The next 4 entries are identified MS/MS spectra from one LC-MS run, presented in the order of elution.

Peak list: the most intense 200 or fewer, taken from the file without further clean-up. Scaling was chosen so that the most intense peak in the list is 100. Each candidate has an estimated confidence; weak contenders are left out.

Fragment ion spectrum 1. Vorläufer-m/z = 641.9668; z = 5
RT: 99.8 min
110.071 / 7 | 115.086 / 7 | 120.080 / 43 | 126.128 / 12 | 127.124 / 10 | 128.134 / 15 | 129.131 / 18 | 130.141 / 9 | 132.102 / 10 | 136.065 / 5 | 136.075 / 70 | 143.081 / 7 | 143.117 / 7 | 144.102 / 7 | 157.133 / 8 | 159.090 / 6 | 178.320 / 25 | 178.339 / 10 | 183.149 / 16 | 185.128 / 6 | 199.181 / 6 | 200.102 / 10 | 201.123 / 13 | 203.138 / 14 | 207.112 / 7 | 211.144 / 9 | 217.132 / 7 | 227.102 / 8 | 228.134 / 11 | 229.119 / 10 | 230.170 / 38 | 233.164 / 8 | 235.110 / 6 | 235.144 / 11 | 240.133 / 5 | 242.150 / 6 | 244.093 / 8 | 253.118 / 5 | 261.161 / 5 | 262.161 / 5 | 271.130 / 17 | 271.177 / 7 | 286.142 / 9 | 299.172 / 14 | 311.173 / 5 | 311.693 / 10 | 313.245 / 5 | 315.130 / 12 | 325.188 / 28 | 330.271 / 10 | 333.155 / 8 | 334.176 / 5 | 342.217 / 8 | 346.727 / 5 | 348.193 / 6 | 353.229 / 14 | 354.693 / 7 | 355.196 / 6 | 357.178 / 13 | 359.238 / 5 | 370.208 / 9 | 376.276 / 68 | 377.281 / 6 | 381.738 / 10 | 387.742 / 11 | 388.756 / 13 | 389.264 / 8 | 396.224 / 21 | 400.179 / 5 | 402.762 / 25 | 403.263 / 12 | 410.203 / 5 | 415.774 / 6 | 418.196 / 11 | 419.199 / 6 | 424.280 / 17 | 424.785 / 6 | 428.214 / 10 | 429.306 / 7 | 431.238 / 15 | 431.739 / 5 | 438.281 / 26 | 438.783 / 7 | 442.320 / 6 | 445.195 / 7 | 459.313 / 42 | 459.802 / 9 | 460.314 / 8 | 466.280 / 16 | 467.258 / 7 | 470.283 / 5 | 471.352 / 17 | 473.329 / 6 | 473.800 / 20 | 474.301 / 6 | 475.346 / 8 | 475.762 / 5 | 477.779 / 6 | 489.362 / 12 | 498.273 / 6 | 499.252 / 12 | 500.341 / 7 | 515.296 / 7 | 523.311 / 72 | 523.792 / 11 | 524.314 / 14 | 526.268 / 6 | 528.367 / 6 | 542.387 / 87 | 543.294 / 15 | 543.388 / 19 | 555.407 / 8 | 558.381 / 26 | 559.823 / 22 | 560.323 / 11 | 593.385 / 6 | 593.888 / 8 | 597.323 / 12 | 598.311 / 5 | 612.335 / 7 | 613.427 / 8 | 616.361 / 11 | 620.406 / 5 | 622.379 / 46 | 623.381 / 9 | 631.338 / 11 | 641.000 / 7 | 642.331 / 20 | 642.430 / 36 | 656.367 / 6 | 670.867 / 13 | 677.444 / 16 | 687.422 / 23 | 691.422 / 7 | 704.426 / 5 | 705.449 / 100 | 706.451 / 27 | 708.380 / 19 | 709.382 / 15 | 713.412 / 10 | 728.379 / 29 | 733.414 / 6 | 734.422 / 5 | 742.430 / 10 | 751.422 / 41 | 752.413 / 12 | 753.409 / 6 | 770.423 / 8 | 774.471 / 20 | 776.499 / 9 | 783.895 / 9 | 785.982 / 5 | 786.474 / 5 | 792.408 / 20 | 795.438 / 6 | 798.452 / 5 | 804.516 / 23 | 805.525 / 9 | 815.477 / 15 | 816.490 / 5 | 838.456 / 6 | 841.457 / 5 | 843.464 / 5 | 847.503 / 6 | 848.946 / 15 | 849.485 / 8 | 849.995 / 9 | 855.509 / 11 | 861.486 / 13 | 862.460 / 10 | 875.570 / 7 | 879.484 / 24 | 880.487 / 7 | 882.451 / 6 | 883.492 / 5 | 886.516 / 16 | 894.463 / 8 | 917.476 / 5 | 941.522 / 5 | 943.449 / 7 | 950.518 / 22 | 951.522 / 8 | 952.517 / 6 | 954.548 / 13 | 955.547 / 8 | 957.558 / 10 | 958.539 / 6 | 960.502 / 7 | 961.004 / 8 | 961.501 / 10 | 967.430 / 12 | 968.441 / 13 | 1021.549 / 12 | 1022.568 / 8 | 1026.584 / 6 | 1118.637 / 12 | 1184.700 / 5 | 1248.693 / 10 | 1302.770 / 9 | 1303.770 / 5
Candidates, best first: {"K[TMT6plex]LAYVAAGDLAPINAFIGGLAAQEVM[Oxidation]K[TMT6plex]": "95%"}
Peaks accounted for: 115.086 is internal-AA-CO; 120.080 is imm(F); 126.128 is reporter; 127.124 is reporter; 128.134 is reporter; 129.131 is reporter; 130.141 is reporter; 136.075 is imm(Y); 143.081 is internal-AA; 157.133 is internal-LA-CO; 183.149 is internal-PI-CO; 185.128 is internal-LA; 200.102 is internal-AQ; 201.123 is internal-DL-CO; 207.112 is internal-AY-CO; 211.144 is internal-PI; 228.134 is internal-IN; 229.119 is internal-DL; 230.170 is intact tag; 233.164 is internal-FI-CO; 235.110 is internal-AY; 242.150 is internal-VAA; 244.093 is internal-AGD; 261.161 is internal-FI; 262.161 is y2²⁺; 286.142 is internal-GDL; 299.172 is internal-INA; 311.693 is y3²⁺; 315.130 is internal-AAGD; 325.188 is internal-PIN; 330.271 is a1; 333.155 is internal-NAF; 334.176 is internal-AYV; 348.193 is internal-LAY; 353.229 is b4²⁺; 357.178 is internal-QEV; 376.276 is y1; 377.281 is y1+i; 396.224 is internal-APIN; 400.179 is internal-AAQE; 402.762 is b5²⁺; 403.263 is b5²⁺+i; 428.214 is internal-AQEV; 431.238 is y5-H2O²⁺; 431.739 is y5-H2O²⁺+i; 438.281 is b6²⁺; 438.783 is b6²⁺+i; 459.313 is y2-CH4SO; 460.314 is y2-CH4SO+i; 471.352 is b2; 473.800 is b7²⁺; 474.301 is b7²⁺+i; 475.762 is y6²⁺; 523.311 is y2; 524.314 is y2+i; 542.387 is b3; 543.294 is internal-PINAF; 543.388 is b3+i; 558.381 is y3-CH4SO; 559.823 is b9²⁺; 560.323 is b9²⁺+i; 616.361 is b10²⁺; 622.379 is y3; 623.381 is y3+i; 687.422 is y4-CH4SO; 705.449 is b4; 706.451 is b4+i; 733.414 is y4-H2O; 734.422 is y4-H2O+i; 751.422 is y4; 804.516 is b5; 805.525 is b5+i; 815.477 is y5-CH4SO; 838.456 is y14-H2O²⁺; 862.460 is y5-NH3; 879.484 is y5; 880.487 is y5+i; 886.516 is y6-CH4SO; 950.518 is y6; 951.522 is y6+i; 952.517 is y6+2i; 957.558 is y7-CH4SO; 1021.549 is y7; 1118.637 is b9; 1248.693 is y10; 1302.770 is b11; 1303.770 is b11+i

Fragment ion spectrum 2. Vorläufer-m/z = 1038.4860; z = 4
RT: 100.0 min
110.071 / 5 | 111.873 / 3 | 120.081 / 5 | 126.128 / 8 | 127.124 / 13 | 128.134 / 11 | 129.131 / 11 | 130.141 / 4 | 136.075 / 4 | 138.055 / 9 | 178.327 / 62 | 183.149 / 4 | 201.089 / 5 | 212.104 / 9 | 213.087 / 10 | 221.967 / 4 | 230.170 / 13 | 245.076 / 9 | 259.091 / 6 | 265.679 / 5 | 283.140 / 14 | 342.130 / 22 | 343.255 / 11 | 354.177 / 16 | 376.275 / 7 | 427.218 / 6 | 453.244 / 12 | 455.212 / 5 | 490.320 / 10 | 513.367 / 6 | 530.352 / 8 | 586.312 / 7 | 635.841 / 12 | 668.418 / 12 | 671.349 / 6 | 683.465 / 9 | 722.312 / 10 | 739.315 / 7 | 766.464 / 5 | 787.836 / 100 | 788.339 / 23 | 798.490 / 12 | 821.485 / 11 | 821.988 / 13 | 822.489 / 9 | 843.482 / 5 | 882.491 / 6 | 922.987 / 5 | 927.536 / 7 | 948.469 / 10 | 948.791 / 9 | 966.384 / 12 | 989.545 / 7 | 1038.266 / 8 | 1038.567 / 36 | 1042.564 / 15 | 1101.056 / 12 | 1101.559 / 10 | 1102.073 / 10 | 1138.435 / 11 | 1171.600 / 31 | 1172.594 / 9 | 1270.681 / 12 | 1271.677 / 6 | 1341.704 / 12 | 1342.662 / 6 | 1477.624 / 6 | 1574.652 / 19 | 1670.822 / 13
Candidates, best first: {"[TMT6plex]-LGLGIDEDEVAAEEPNAAVPDEIPPLEGDEDASRMEE": "90%"}
Peaks accounted for: 126.128 is reporter; 127.124 is reporter; 128.134 is reporter; 129.131 is reporter; 130.141 is reporter; 201.089 is internal-AE; 212.104 is internal-PN; 213.087 is internal-PD; 230.170 is intact tag; 245.076 is internal-DE; 259.091 is y2-H2O; 283.140 is internal-PNA; 342.130 is internal-PDE; 343.255 is b1; 354.177 is internal-PNAA; 453.244 is internal-PNAAV; 455.212 is internal-PDEI; 513.367 is b3; 683.465 is b5; 722.312 is y6; 739.315 is y13²⁺; 787.836 is y14²⁺; 788.339 is y14²⁺+i; 798.490 is b6; 927.536 is b7; 966.384 is y8; 1042.564 is b8; 1138.435 is y10; 1171.600 is b9; 1172.594 is b9+i; 1270.681 is b10; 1271.677 is b10+i; 1341.704 is b11; 1477.624 is y13; 1574.652 is y14; 1670.822 is b14

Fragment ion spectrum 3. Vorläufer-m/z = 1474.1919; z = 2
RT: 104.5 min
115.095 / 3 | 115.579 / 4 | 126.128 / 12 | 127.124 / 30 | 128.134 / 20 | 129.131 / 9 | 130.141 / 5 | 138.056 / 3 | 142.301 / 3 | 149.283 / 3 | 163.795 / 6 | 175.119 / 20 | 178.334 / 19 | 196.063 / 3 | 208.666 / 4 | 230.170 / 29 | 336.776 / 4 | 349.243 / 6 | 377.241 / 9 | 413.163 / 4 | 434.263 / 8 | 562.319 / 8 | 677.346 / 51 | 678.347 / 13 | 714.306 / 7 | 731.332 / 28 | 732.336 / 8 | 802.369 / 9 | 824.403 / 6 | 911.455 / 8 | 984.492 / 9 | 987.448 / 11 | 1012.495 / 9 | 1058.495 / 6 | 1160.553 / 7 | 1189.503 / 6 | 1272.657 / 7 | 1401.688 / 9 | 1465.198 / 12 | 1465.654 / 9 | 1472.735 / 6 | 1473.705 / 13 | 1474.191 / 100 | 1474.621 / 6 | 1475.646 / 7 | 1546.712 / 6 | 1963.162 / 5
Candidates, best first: {"[TMT6plex]-FGQDFSTFLEAGVEMAGQAPSQEDR picked at isotope +1": "99%"}
Peaks accounted for: 126.128 is reporter; 127.124 is reporter; 128.134 is reporter; 129.131 is reporter; 130.141 is reporter; 175.119 is y1; 230.170 is intact tag; 349.243 is a1; 377.241 is b1; 434.263 is b2; 562.319 is b3; 677.346 is b4; 678.347 is b4+i; 714.306 is y6-NH3; 731.332 is y6; 732.336 is y6+i; 802.369 is y7; 824.403 is b5; 911.455 is b6; 987.448 is y9; 1012.495 is b7; 1058.495 is y10; 1272.657 is b9; 1401.688 is b10; 1465.198 is precursor-NH3²⁺

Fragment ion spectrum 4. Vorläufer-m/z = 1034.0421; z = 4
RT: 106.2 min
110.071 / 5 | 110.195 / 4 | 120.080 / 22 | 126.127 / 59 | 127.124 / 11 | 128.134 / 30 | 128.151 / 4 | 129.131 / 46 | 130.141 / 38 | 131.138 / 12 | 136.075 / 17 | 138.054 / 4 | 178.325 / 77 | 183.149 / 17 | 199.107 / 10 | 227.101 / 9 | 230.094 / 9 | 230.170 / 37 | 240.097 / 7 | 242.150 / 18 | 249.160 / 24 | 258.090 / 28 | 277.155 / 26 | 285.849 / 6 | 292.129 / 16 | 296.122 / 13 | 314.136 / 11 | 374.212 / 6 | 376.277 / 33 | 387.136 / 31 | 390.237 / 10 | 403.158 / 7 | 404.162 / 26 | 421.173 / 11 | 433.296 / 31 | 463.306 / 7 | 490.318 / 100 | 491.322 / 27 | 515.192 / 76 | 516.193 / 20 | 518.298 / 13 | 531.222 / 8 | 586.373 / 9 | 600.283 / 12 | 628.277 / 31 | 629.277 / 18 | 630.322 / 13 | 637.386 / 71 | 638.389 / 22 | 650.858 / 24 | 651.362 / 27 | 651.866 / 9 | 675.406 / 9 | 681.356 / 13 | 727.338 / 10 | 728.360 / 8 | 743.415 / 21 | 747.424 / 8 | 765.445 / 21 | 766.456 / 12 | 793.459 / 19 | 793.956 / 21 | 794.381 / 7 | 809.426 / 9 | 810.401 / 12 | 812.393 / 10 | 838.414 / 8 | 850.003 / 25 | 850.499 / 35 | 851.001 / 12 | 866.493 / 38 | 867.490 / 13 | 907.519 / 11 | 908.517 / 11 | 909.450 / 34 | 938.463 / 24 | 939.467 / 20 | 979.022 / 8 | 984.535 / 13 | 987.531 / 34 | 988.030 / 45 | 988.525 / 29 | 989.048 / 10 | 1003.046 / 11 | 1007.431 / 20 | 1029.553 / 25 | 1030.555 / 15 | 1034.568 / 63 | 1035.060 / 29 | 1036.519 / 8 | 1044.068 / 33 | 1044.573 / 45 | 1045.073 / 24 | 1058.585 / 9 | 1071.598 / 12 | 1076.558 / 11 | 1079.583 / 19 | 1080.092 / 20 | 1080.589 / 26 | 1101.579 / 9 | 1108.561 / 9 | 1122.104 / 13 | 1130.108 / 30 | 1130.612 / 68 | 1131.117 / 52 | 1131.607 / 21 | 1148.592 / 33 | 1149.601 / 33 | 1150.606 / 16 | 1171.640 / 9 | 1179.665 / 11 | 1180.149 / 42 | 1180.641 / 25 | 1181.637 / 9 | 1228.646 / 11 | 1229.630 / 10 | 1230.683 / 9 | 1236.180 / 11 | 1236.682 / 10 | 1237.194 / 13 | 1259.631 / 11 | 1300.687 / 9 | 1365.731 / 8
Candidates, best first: {"YLLQYQEPIPC[Carbamidomethyl]EQLVTALC[Carbamidomethyl]DIK[TMT6plex]QAYTQFGGK[TMT6plex]": "99%"}
Peaks accounted for: 120.080 is imm(F); 126.127 is reporter; 127.124 is reporter; 128.134 is reporter; 129.131 is reporter; 130.141 is reporter; 131.138 is reporter; 136.075 is imm(Y); 199.107 is internal-EP-CO; 227.101 is internal-EP; 230.094 is internal-PC[Carbamidomethyl]-CO; 230.170 is intact tag; 242.150 is internal-LQ; 249.160 is a2; 258.090 is internal-PC[Carbamidomethyl]; 277.155 is b2; 292.129 is internal-QY; 376.277 is y1; 387.136 is internal-PC[Carbamidomethyl]E; 390.237 is b3; 403.158 is internal-YQE-H2O; 421.173 is internal-YQE; 433.296 is y2; 490.318 is y3; 491.322 is y3+i; 515.192 is internal-PC[Carbamidomethyl]EQ; 516.193 is internal-PC[Carbamidomethyl]EQ+i; 518.298 is b4; 531.222 is internal-C[Carbamidomethyl]EQL; 586.373 is internal-DIK[TMT6plex]; 628.277 is internal-PC[Carbamidomethyl]EQL; 629.277 is internal-PC[Carbamidomethyl]EQL+i; 637.386 is y4; 638.389 is y4+i; 681.356 is b5; 727.338 is internal-PC[Carbamidomethyl]EQLV; 765.445 is y5; 793.459 is y10²⁺; 793.956 is y10²⁺+i; 809.426 is b6; 850.003 is y11²⁺; 850.499 is y11²⁺+i; 851.001 is y11²⁺+2i; 866.493 is y6; 867.490 is y6+i; 907.519 is y12²⁺; 938.463 is b7; 939.467 is b7+i; 979.022 is y13-NH3²⁺; 987.531 is y13²⁺; 988.030 is y13²⁺+i; 988.525 is y13²⁺+2i; 1029.553 is y7; 1030.555 is y7+i; 1044.068 is y14²⁺; 1044.573 is y14²⁺+i; 1045.073 is y14²⁺+2i; 1079.583 is y15²⁺; 1080.092 is y15²⁺+i; 1080.589 is y15²⁺+2i; 1130.108 is y16²⁺; 1130.612 is y16²⁺+i; 1131.117 is y16²⁺+2i; 1148.592 is b9; 1149.601 is b9+i; 1150.606 is b9+2i; 1179.665 is y17²⁺; 1228.646 is y9; 1236.180 is y18²⁺; 1236.682 is y18²⁺+i; 1237.194 is y18²⁺+2i

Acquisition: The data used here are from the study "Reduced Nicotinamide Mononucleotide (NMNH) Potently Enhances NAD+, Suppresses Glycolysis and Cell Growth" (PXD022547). The sample under study is from Homo sapiens. Recorded for this sample: material: cultured cells. The protein sample was treated with trypsin for digestion. Spectra from Orbitrap Fusion Lumos, fragmentation method HCD.